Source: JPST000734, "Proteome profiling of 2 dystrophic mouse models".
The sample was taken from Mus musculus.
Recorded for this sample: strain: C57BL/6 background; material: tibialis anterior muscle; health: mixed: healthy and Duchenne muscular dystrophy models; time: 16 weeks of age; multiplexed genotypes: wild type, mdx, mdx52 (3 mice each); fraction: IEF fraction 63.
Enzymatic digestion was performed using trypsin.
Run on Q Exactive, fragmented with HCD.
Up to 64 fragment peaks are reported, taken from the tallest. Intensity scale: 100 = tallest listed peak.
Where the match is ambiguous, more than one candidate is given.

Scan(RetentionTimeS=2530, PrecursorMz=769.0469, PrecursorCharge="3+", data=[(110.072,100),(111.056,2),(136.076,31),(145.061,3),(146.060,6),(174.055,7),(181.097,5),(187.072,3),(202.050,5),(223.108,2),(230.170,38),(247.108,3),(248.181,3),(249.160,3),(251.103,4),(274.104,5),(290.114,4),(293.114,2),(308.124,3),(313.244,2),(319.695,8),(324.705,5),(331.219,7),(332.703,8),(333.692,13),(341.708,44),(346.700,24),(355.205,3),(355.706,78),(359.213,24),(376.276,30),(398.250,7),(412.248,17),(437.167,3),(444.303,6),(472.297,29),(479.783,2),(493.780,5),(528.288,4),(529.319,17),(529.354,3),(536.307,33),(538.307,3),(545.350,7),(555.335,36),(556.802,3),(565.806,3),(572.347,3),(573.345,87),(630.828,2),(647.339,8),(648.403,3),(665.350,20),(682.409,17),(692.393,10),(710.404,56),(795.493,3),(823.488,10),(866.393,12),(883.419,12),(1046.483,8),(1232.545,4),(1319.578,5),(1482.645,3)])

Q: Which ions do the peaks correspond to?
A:
- 110.072: immonium H
- 136.076: immonium Y
- 145.061: SG internal
- 187.072: GE internal
- 223.108: YS-CO internal
- 230.170: cleaved tag
- 251.103: YS internal
- 274.104: SGE internal
- 290.114: YSG-H2O internal
- 293.114: EY internal
- 308.124: YSG internal
- 331.219: a1
- 346.700: b4-H2O^2
- 355.706: b4^2
- 359.213: b1
- 376.276: y1
- 412.248: b5^2
- 437.167: YSGE internal
- 444.303: a2
- 472.297: b2
- 493.780: b6^2
- 528.288: b7-H2O^2
- 536.307: y2
- 545.350: a3
- 555.335: b3-H2O
- 556.802: b8-H2O^2
- 565.806: b8^2
- 573.345: b3
- 647.339: y3-H2O
- 665.350: y3
- 682.409: a4
- 692.393: b4-H2O
- 710.404: b4
- 795.493: a5
- 823.488: b5
- 866.393: y4-NH3
- 883.419: y4
- 1046.483: y5
- 1232.545: y7
- 1319.578: y8
- 1482.645: y9

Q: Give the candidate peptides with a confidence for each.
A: [TMT6plex]-ELTHIYSGEYW[Dioxidation]EC[Carbamidomethyl]K[TMT6plex] - 0.90

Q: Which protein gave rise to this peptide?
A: Oxysterol-binding protein 1 (Osbp, Q3B7Z2), residues 780 to 793.

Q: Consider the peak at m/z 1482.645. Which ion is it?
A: m/z 1482.645 is due to y9, that is, the last 9 residues (YSGEYWECK), charge 1+.

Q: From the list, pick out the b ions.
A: b1, b2, b3, b4, b5, b6 and b8.